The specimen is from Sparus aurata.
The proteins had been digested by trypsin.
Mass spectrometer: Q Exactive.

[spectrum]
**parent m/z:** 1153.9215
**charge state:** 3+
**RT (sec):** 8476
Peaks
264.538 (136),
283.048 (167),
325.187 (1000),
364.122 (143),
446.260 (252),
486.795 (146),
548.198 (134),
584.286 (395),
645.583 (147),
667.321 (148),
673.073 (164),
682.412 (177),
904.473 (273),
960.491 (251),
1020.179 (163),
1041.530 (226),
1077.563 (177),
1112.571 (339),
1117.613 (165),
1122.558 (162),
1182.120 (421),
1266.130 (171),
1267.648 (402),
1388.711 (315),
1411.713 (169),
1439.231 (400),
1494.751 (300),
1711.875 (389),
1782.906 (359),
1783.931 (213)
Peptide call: PNLMQTLEGNPVFVHAGPFANIAHGNSSILADK
Probability correct: 90%
Also possible: none
PTMs: none; Monoisotopic mass: 3458.7405 Da; Intensity explained: 46%; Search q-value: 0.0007; Protein match: C-1-tetrahydrofolate synthase, cytoplasmic (MTHFD1, A0A671XDP8); Residues: 620-652; Order not shown by the fragments: P1-L3, M4-Q5, T6-V14, G17-I22, G25-I29, L30-K33
Ions assigned:
b3: 325.187
y4: 446.260
b5: 584.286
b6-H2O: 667.321
y9: 904.473
y19^2+: 960.491
y10: 1041.530
y11: 1112.571
y17: 1711.875
y18: 1782.906